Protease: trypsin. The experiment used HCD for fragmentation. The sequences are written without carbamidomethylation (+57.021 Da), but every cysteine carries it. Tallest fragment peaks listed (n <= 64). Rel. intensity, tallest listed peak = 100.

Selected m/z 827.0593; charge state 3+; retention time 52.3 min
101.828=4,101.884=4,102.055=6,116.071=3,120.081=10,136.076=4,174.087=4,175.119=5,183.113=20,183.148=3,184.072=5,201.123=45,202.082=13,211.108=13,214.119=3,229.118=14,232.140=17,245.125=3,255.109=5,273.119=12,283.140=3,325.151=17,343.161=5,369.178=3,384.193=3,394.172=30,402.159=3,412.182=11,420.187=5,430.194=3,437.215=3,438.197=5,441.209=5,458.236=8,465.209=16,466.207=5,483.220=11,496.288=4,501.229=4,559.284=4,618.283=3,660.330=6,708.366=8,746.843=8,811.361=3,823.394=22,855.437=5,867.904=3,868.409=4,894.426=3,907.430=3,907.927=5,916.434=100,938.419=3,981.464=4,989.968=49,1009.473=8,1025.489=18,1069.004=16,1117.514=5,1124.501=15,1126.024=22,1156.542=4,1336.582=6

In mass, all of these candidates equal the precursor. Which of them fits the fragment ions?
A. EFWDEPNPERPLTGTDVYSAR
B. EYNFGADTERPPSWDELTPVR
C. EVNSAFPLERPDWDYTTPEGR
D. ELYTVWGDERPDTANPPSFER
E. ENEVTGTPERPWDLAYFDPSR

EVNSAFPLERPDWDYTTPEGR, candidate C. Series b and y, matched ions: 3 for A, 1 for B, 21 for C, 1 for D and 1 for E.

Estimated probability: 99%
Annotated peaks:
175.119 y(1)
232.140 y(2)
458.236 y(4)
559.284 y(5)
660.330 y(6)
823.394 y(7)
938.419 y(8)
1124.501 y(9)
1336.582 y(11)
746.843 y(12)(2+)
811.361 y(13)(2+)
867.904 y(14)(2+)
916.434 y(15)(2+)
989.968 y(16)(2+)
1025.489 y(17)(2+)
1069.004 y(18)(2+)
1126.024 y(19)(2+)
229.118 b(2)
343.161 b(3)
430.194 b(4)
501.229 b(5)
441.209 y(4)-NH3
907.430 y(15)-H2O(2+)
907.927 y(15)-NH3(2+)
981.464 y(16)-NH3(2+)
1117.514 y(19)-NH3(2+)
211.108 b(2)-H2O
325.151 b(3)-H2O
412.182 b(4)-H2O
483.220 b(5)-H2O
102.055 a(1)
201.123 a(2)
174.087 internal NS-CO
184.072 internal NS-H2O
202.082 internal NS
214.119 internal VN
255.109 internal NSA-H2O
273.119 internal NSA
420.187 internal NSAF
496.288 internal PLER
708.366 internal PLERPD
120.081 immonium F
136.076 immonium Y
868.409 y(14)(2+) iso1